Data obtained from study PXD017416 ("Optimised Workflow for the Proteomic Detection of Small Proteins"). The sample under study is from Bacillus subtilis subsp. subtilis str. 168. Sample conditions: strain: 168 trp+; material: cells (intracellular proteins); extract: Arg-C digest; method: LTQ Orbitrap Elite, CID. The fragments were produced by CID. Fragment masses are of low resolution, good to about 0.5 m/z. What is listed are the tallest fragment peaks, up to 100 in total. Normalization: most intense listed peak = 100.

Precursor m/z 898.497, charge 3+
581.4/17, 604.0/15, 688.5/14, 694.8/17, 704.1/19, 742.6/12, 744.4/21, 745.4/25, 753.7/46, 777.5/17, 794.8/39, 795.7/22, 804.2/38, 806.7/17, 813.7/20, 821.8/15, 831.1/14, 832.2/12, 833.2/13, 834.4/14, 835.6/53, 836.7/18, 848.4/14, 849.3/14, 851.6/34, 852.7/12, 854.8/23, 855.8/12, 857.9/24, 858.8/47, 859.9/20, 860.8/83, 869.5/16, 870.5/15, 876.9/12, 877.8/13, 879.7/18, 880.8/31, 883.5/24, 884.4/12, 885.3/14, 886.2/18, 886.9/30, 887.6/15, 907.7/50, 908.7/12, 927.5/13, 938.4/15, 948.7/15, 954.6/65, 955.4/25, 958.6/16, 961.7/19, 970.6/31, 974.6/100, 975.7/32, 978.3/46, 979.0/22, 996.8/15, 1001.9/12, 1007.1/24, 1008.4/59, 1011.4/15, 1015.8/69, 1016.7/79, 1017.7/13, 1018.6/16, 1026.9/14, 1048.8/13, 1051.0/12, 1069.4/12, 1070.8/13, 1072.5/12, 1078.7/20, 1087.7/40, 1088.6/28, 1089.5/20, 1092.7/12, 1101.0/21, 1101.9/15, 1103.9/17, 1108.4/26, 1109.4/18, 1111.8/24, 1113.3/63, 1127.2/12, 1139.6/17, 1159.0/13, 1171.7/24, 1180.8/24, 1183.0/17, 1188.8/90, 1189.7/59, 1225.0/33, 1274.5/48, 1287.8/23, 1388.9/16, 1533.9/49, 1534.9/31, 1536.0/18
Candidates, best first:
- [+26.0157]-VGKKLLEIPSDVTVTLNDNNTVAVK, 65%
Marked peaks: [(974.6, "y9"), (1087.7, "y10 +L"), (1188.8, "y11 +T"), (1287.8, "y12 +V"), (1388.9, "y13 +T"), (794.8, "b7"), (907.7, "b8 +I"), (604.0, "b11++ +PSD"), (704.1, "b13++ +VT"), (753.7, "b14++ +V"), (804.2, "b15++ +T"), (1225.0, "b23++"), (1274.5, "b24++ +V"), (860.8, "b16++ or y8"), (795.7, "b7 isotope"), (908.7, "b8 isotope"), (975.7, "y9 isotope"), (1088.6, "y10 isotope"), (1189.7, "y11 isotope")]